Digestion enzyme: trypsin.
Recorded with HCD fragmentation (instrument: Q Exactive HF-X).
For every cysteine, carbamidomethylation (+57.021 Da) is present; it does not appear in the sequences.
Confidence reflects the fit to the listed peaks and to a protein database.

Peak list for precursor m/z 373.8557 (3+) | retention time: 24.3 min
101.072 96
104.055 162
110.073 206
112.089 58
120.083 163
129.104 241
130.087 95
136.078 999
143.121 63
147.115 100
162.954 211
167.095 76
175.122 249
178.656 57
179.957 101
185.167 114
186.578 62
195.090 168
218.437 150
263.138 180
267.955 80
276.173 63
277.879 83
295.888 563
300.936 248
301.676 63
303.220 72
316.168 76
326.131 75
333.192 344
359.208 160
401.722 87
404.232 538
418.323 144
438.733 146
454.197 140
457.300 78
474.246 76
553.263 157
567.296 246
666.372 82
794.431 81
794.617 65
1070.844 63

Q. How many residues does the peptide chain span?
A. Length: 10 residues.

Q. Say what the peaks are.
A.
ion	m/z
Imm-Q	101.072
Imm-M	104.055
Imm-H	110.073
Imm-R-NH3	112.089
Imm-Y	136.078
int GH-CO	167.095
y1	175.122
int GH	195.090
y2	276.173
y3-NH3	316.168
b3	326.131
y3	333.192
y4	404.232
b4	454.197
b5	553.263
y5	567.296
y6	666.372
y7	794.431

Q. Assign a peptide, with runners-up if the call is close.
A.
1. MGHQVYAGTR (99%)

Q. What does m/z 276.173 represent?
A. m/z 276.173: y2, the last 2 residues (TR), charge 1+.

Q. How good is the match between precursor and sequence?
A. That is an error of +14.4 ppm, since the calculated m/z is 373.8503.